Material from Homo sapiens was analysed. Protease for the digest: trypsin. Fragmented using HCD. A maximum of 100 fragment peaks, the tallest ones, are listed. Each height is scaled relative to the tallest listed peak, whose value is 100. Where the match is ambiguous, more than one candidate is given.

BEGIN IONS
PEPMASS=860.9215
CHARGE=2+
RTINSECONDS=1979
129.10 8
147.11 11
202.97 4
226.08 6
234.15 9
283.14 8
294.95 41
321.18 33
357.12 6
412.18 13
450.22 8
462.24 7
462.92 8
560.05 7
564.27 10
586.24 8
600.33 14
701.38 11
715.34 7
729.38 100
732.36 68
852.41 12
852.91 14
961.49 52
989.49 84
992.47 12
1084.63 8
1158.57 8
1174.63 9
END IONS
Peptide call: RMQALEPYPANESSK
Assignment confidence: secure, 99%
PTMs: none
Chemical formula: C73H117N21O25S
Calculated mass: 1719.8250 Da
Error: +2.0 ppm
Matched intensity: 81%
Bond coverage: 8 of 14
Protein: mRNA cap guanine-N(7) methyltransferase (RNMT, O43148)
Protein positions: 414-428
Stretches of unproven order: R1-L5, P7-Y8, P9-A10
Ions assigned: y1-H2O 129.10 | y1 147.11 | y2 234.15 | internal-PAN 283.14 | y3 321.18 | internal-PANE 412.18 | y4 450.22 | y5 564.27 | b5 600.33 | a6 701.38 | y7-NH3 715.34 | b6 729.38 | y7 732.36 | prec-NH3++ 852.41 | prec-NH3++ M+1 852.91 | a8 961.49 | b8 989.49 | y9 992.47